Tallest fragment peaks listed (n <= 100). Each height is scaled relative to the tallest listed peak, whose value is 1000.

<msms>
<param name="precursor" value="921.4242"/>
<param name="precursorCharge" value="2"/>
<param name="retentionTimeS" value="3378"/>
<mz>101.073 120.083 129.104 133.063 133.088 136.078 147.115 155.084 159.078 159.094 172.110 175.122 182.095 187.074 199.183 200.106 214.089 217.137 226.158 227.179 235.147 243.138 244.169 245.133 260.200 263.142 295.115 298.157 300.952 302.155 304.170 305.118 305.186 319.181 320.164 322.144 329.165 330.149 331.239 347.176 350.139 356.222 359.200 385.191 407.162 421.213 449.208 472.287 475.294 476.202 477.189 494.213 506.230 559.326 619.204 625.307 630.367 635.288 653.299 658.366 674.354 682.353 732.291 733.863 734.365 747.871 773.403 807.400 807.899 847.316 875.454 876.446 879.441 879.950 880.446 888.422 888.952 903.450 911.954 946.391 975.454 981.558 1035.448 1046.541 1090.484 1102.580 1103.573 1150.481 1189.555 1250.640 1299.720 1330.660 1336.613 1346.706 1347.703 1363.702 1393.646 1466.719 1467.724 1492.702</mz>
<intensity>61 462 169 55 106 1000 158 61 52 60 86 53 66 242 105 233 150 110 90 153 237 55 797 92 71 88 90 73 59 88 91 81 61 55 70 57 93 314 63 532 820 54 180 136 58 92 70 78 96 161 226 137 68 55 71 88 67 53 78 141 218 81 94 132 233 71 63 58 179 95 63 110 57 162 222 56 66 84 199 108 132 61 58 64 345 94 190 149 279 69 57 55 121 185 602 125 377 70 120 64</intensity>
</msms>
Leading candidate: GEYVGFVDSDDWIDPK
Probability: 0.99
Molecular formula: C84H116N18O29 | Calculated mass: 1840.8156 Da | Explained intensity: 44% | Cleavages seen: 13 of 15 | From protein: Glycosyltransferase 2-like domain-containing protein (CKN69_01965, A0A2R7ZYX1) | Residues: 80-95 | Organism: Carnobacterium divergens | Residues whose order the peaks leave open: G1-E2
Ions assigned: [(120.08, "imm. F"), (129.10, "y(1)-H2O"), (136.08, "imm. Y"), (147.12, "y(1)"), (159.08, "a(2)"), (159.09, "imm. W"), (187.07, "b(2)"), (226.16, "y(2)-H2O"), (244.17, "y(2)"), (304.17, "VGF internal"), (320.16, "YVG internal"), (322.14, "a(3)"), (350.14, "b(3)"), (359.20, "y(3)"), (421.21, "a(4)"), (449.21, "b(4)"), (472.29, "y(4)"), (506.23, "b(5)"), (625.31, "a(6)"), (635.29, "b(6)-H2O"), (653.30, "b(6)"), (658.37, "y(5)"), (734.37, "b(7)-H2O"), (888.42, "y(7)"), (975.45, "y(8)"), (1090.48, "y(9)"), (1189.56, "y(10)"), (1336.61, "y(11)"), (1393.65, "y(12)"), (1492.70, "y(13)")]

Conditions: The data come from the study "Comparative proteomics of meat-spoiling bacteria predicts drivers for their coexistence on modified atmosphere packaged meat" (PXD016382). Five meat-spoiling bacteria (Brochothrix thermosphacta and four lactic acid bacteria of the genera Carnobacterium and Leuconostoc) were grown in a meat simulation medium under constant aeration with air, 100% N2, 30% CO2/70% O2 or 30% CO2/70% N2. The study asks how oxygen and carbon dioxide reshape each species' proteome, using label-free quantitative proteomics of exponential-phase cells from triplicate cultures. Sample conditions: material: bacterial cells; medium: meat simulation medium; time: exponential growth phase. Enzymatic digestion was performed using trypsin. Acquired on Q Exactive HF-X with HCD.